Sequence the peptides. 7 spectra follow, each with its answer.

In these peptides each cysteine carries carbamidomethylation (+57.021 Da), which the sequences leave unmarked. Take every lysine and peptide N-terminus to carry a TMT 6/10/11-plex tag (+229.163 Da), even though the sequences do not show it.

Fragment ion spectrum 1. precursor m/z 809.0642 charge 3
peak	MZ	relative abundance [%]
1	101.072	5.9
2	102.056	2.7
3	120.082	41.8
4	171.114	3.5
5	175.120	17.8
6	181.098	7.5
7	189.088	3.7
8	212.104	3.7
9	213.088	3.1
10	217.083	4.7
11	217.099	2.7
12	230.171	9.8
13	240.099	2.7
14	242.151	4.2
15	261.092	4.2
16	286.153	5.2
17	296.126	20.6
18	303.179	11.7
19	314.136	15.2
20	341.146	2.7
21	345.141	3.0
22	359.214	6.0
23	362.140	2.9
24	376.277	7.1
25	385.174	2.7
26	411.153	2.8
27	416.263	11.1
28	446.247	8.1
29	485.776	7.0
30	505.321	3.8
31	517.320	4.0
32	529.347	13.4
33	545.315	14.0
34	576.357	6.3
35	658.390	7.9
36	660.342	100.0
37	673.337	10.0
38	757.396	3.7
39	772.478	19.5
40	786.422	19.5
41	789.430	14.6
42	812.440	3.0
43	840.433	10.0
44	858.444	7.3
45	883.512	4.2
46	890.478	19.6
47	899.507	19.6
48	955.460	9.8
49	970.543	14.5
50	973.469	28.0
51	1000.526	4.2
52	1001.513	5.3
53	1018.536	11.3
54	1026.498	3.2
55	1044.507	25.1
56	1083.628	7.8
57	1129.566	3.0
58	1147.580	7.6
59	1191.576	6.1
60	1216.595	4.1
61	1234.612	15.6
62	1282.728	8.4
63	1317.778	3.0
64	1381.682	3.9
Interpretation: ESVDPTDAFSEQTMELLQR
Conf.: firm, 99%
Assignments: [(175.120, "y1+"), (303.179, "y2+"), (416.263, "y3+"), (529.347, "y4+"), (658.390, "y5+"), (789.430, "y6+"), (890.478, "y7+"), (1018.536, "y8+"), (1147.580, "y9+"), (1234.612, "y10+"), (1381.682, "y11+"), (359.214, "b1+"), (446.247, "b2+"), (545.315, "b3+"), (660.342, "b4+"), (757.396, "b5+"), (858.444, "b6+"), (973.469, "b7+"), (1044.507, "b8+"), (1191.576, "b9+"), (286.153, "y2-NH3+"), (1000.526, "y8-H2O+"), (1001.513, "y8-NH3+"), (1129.566, "y9-H2O+"), (1216.595, "y10-H2O+"), (840.433, "b6-H2O+"), (955.460, "b7-H2O+"), (1026.498, "b8-H2O+"), (517.320, "a3+"), (189.088, "internal TD-CO"), (213.088, "internal DP"), (217.083, "internal TD"), (242.151, "internal LQ"), (261.092, "internal ME"), (296.126, "internal DPT-H2O"), (314.136, "internal DPT"), (345.141, "internal SEQ"), (362.140, "internal TME"), (385.174, "internal PTDA"), (101.072, "imm Q"), (102.056, "imm E"), (120.082, "imm F"), (230.171, "intact tag")]

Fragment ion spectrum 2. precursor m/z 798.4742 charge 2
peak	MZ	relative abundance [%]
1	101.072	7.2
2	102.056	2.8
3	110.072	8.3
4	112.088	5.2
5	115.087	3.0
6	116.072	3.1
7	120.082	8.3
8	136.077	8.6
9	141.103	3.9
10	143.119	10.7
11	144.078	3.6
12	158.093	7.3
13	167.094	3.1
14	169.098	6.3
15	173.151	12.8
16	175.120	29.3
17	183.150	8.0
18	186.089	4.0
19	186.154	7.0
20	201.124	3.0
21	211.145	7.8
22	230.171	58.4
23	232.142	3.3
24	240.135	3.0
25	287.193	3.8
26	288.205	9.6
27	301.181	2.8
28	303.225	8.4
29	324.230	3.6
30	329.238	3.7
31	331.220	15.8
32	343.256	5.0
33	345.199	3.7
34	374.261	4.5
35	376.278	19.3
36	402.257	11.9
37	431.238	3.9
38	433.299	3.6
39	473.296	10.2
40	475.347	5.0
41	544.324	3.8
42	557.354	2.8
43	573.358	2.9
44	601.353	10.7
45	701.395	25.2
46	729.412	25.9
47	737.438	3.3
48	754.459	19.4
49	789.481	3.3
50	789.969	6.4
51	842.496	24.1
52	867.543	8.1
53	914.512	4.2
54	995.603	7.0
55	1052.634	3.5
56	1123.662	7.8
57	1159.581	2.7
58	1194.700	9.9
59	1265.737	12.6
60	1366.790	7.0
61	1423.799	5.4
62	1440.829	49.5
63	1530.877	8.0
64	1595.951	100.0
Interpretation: TAAQQLPILANAR
Conf.: firm, 99%
Assignments: [(175.120, "y1+"), (431.238, "y4+"), (544.324, "y5+"), (754.459, "y7+"), (867.543, "y8+"), (995.603, "y9+"), (1123.662, "y10+"), (1194.700, "y11+"), (1265.737, "y12+"), (331.220, "b1+"), (402.257, "b2+"), (473.296, "b3+"), (601.353, "b4+"), (729.412, "b5+"), (842.496, "b6+"), (1052.634, "b8+"), (158.093, "y1-NH3+"), (737.438, "y7-NH3+"), (303.225, "a1+"), (374.261, "a2+"), (573.358, "a4+"), (789.969, "precursor-NH3++"), (1595.951, "precursor+"), (324.230, "internal LPI"), (101.072, "imm Q"), (112.088, "imm R-NH3"), (230.171, "intact tag")]

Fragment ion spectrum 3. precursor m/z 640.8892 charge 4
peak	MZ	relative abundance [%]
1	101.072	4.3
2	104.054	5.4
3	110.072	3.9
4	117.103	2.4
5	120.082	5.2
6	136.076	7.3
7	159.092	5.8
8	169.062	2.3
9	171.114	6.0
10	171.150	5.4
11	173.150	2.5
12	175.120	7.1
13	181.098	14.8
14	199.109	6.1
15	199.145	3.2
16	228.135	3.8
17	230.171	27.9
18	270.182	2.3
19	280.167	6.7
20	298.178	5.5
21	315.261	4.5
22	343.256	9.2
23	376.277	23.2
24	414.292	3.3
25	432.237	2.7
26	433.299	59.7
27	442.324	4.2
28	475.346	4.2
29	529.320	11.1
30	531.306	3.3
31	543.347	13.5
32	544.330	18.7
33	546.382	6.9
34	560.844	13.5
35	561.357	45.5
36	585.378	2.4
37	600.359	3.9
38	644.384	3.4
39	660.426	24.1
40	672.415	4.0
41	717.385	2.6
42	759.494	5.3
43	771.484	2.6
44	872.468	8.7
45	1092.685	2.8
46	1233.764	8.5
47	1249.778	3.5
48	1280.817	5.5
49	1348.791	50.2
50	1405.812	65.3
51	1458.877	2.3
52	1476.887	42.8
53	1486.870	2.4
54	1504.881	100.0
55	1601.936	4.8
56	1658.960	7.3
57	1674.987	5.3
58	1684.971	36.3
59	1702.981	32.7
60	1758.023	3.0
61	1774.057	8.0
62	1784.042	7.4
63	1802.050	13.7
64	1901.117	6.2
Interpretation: IADAYKIDGVPTVVVQGK
Conf.: firm, 99%
Assignments: [(376.277, "y1+"), (433.299, "y2+"), (561.357, "y3+"), (660.426, "y4+"), (759.494, "y5+"), (343.256, "b1+"), (414.292, "b2+"), (529.320, "b3+"), (600.359, "b4+"), (560.844, "b6++"), (1233.764, "b7+"), (1348.791, "b8+"), (1405.812, "b9+"), (1504.881, "b10+"), (1601.936, "b11+"), (1702.981, "b12+"), (1802.050, "b13+"), (1901.117, "b14+"), (543.347, "y3-H2O+"), (544.330, "y3-NH3+"), (1486.870, "b10-H2O+"), (1684.971, "b12-H2O+"), (1784.042, "b13-H2O+"), (315.261, "a1+"), (1476.887, "a10+"), (1674.987, "a12+"), (1774.057, "a13+"), (171.114, "internal PT-CO"), (171.150, "internal VV-CO"), (181.098, "internal PT-H2O"), (199.109, "internal PT"), (199.145, "internal VV"), (228.135, "internal VQ"), (280.167, "internal VPT-H2O"), (298.178, "internal VPT"), (101.072, "imm Q"), (136.076, "imm Y"), (230.171, "intact tag")]

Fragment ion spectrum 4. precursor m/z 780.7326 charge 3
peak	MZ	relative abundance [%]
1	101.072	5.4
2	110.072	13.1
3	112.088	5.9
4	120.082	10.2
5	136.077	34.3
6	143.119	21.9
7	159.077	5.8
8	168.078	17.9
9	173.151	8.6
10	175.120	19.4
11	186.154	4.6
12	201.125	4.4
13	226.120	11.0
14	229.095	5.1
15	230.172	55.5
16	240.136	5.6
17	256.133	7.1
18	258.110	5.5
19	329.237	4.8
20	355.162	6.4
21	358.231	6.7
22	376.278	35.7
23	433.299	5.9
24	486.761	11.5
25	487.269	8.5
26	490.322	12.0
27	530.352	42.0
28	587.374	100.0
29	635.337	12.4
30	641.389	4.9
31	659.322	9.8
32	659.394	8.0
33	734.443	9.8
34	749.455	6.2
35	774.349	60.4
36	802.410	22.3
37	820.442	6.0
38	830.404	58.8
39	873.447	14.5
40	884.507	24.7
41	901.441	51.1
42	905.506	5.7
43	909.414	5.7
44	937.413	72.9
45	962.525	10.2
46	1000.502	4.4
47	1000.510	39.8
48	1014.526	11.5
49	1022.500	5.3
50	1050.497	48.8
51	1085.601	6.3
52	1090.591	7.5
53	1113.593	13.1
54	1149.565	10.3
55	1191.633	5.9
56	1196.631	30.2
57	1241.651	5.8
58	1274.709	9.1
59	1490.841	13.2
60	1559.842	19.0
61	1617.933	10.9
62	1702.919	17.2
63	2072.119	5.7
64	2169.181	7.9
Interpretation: QEGDDYIVTGAGGNFPNK
Conf.: firm, 99%
Assignments: [(376.278, "y1+"), (490.322, "y2+"), (587.374, "y3+"), (734.443, "y4+"), (905.506, "y6+"), (962.525, "y7+"), (1090.591, "y9+"), (1191.633, "y10+"), (358.231, "b1+"), (487.269, "b2+"), (659.322, "b4+"), (774.349, "b5+"), (937.413, "b6+"), (1050.497, "b7+"), (1149.565, "b8+"), (909.414, "a6+"), (1022.500, "a7+"), (229.095, "internal GGN"), (101.072, "imm Q"), (120.082, "imm F"), (136.077, "imm Y"), (230.172, "intact tag")]

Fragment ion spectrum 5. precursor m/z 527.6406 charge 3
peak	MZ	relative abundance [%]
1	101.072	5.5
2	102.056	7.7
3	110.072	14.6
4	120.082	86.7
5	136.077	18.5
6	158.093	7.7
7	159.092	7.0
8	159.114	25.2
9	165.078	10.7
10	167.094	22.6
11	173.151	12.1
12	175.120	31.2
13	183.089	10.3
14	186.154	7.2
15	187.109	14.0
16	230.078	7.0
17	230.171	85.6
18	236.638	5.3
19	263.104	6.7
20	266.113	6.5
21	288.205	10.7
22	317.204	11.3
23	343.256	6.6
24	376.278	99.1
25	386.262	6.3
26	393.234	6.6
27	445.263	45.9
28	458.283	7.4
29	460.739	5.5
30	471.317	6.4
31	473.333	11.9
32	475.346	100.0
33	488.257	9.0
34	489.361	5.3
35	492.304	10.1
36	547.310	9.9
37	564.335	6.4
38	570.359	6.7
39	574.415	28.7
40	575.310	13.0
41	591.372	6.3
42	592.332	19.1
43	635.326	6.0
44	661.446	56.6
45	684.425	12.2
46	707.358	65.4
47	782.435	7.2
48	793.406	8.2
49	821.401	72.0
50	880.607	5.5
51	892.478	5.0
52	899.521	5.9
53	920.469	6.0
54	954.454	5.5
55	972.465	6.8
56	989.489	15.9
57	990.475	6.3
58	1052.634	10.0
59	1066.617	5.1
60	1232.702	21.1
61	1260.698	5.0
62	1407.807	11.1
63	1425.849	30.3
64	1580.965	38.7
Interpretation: SQFDNVSVVK
Conf.: firm, 99%
Assignments: [(376.278, "y1+"), (475.346, "y2+"), (574.415, "y3+"), (661.446, "y4+"), (317.204, "b1+"), (445.263, "b2+"), (592.332, "b3+"), (707.358, "b4+"), (821.401, "b5+"), (920.469, "b6+"), (575.310, "b3-NH3+"), (989.489, "b7-H2O+"), (990.475, "b7-NH3+"), (564.335, "a3+"), (793.406, "a5+"), (892.478, "a6+"), (159.114, "internal VS-CO"), (187.109, "internal VS"), (230.078, "internal DN"), (263.104, "internal FD"), (101.072, "imm Q"), (120.082, "imm F"), (230.171, "intact tag")]

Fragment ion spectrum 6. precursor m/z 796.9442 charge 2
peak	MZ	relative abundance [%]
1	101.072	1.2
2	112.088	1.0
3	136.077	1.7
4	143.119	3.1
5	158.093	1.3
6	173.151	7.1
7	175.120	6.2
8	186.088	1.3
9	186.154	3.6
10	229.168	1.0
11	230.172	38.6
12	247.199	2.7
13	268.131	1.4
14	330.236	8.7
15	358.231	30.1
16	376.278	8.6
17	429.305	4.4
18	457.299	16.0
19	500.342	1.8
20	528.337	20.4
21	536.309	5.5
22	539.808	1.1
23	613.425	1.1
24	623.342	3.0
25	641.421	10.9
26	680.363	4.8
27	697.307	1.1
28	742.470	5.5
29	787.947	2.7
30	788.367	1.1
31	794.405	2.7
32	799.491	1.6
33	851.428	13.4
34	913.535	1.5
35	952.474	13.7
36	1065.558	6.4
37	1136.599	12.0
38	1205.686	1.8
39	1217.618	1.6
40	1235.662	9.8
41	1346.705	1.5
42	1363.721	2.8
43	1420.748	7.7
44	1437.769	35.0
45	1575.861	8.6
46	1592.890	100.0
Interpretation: QVALTGNGSCK
Conf.: firm, 99%
Assignments: [(376.278, "y1+"), (536.309, "y2+"), (623.342, "y3+"), (680.363, "y4+"), (794.405, "y5+"), (851.428, "y6+"), (952.474, "y7+"), (1065.558, "y8+"), (1136.599, "y9+"), (1235.662, "y10+"), (358.231, "b1+"), (457.299, "b2+"), (528.337, "b3+"), (641.421, "b4+"), (742.470, "b5+"), (799.491, "b6+"), (913.535, "b7+"), (1217.618, "b10+"), (330.236, "a1+"), (429.305, "a2+"), (500.342, "a3+"), (613.425, "a4+"), (787.947, "precursor-H2O++"), (1592.890, "precursor+"), (101.072, "imm Q"), (230.172, "intact tag")]

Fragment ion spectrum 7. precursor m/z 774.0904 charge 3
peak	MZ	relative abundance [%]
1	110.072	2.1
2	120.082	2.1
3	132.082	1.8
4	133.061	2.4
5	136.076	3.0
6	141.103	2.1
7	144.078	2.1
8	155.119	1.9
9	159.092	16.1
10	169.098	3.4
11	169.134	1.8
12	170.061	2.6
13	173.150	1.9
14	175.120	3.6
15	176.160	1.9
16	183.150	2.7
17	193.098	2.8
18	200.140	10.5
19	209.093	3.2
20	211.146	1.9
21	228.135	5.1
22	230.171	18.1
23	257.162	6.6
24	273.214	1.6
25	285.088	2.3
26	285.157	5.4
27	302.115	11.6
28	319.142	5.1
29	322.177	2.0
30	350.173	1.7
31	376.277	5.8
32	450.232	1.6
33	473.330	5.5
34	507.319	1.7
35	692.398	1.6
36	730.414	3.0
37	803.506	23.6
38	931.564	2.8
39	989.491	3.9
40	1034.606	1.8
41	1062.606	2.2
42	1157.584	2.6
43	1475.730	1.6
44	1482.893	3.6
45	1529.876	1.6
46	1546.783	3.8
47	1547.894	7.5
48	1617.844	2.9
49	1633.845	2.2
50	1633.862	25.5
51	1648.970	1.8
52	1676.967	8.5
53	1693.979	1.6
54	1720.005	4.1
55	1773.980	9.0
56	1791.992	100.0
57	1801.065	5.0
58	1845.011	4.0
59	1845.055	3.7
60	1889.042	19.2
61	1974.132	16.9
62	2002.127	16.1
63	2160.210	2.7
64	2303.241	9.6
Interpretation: TKDQMQKEDPIWN
Conf.: firm, 99%
Assignments: [(133.061, "y1+"), (319.142, "y2+"), (803.506, "b3+"), (931.564, "b4+"), (1062.606, "b5+"), (1676.967, "b8+"), (1791.992, "b9+"), (1889.042, "b10+"), (2002.127, "b11+"), (302.115, "y2-NH3+"), (1773.980, "b9-H2O+"), (1034.606, "a5+"), (1648.970, "a8+"), (1974.132, "a11+"), (183.150, "internal PI-CO"), (211.146, "internal PI"), (159.092, "imm W"), (230.171, "intact tag")]

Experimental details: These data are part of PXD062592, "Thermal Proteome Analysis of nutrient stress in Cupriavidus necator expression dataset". Material from Cupriavidus necator H16 was analysed. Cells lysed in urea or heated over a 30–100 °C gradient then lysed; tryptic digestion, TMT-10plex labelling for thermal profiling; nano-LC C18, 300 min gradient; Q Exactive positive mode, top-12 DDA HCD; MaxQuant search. Digestion: trypsin. Acquisition was done on Q Exactive. Peaks come from MaxQuant's processed lists, in which most multiply charged fragments are given as 1+.